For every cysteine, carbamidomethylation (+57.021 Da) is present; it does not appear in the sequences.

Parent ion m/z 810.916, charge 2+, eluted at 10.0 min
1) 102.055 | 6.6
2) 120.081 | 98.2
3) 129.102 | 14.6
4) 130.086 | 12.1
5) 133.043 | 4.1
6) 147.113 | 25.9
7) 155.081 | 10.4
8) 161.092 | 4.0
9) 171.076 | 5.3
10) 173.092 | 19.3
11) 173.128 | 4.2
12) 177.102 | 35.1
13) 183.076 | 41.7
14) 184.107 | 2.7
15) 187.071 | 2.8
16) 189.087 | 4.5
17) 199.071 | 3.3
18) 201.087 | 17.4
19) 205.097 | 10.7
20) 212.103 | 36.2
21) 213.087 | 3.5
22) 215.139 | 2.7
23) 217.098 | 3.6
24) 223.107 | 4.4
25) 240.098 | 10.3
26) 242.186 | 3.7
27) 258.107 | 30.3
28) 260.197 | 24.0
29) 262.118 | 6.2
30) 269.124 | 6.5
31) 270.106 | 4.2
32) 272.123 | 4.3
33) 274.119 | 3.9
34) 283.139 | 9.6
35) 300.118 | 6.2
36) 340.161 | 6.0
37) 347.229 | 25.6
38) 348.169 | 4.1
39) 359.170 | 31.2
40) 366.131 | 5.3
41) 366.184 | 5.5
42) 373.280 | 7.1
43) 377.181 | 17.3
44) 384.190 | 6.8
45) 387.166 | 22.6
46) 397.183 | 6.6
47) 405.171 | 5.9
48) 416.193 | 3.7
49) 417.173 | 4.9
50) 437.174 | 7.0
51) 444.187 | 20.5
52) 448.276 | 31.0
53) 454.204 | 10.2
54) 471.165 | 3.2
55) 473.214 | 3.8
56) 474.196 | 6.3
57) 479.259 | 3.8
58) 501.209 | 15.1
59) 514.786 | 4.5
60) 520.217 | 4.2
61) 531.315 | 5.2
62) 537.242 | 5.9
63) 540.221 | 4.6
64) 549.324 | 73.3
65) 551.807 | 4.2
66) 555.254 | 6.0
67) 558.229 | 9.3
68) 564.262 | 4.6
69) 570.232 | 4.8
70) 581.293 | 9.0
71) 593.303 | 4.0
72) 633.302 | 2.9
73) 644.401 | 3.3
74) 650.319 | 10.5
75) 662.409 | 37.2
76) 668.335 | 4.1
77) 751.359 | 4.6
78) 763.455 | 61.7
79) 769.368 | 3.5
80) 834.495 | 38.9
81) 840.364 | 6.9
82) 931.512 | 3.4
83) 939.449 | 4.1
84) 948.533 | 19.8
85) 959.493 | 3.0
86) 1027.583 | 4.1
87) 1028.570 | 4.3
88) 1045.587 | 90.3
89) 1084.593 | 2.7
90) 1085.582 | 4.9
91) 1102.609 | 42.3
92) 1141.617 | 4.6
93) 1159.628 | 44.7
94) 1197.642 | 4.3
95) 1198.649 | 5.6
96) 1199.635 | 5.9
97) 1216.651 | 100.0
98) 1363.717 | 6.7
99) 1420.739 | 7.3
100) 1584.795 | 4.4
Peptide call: EAGFGGGPNATITTSLK, probability 99%
Calculated mass: 1619.8155 Da
Share of listed intensity explained: 82%
Explained peaks: a1 = 102.06, imm(F) = 120.08, y1-H2O = 129.10, y1-NH3 = 130.09, y1 = 147.11, internal GP = 155.08, internal TS-CO = 161.09, internal TS-H2O = 171.08, a2 = 173.09, internal GF-CO = 177.10, b2-H2O = 183.08, internal PN-CO = 184.11, internal TS = 189.09, b2 = 201.09, internal GF = 205.10, internal PN = 212.10, internal TI = 215.14, b3-H2O = 240.10, y2-H2O = 242.19, b3 = 258.11, y2 = 260.20, internal GFG = 262.12, internal GPN = 269.12, internal PNA = 283.14, internal GPNA = 340.16, y3 = 347.23, internal PNAT = 384.19, b4-H2O = 387.17, b5-H2O = 444.19, y4 = 448.28, b6-H2O = 501.21, y10-NH3^2+ = 514.79, y5-H2O = 531.32, y5 = 549.32, y11^2+ = 551.81, b7-H2O = 558.23, y6-H2O = 644.40, y6 = 662.41, y7 = 763.46, y8 = 834.50, b10-H2O = 840.36, y9-NH3 = 931.51, y9 = 948.53, y10-H2O = 1027.58, y10-NH3 = 1028.57, y10 = 1045.59, y11-H2O = 1084.59, y11-NH3 = 1085.58, y11 = 1102.61, y12-H2O = 1141.62, y12 = 1159.63, y13-H2O = 1198.65, y13-NH3 = 1199.64, y13 = 1216.65, y14 = 1363.72, y15 = 1420.74

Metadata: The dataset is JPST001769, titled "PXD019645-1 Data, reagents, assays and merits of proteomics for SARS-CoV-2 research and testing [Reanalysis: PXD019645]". Enzyme: trypsin. Data were collected on Orbitrap Fusion Lumos.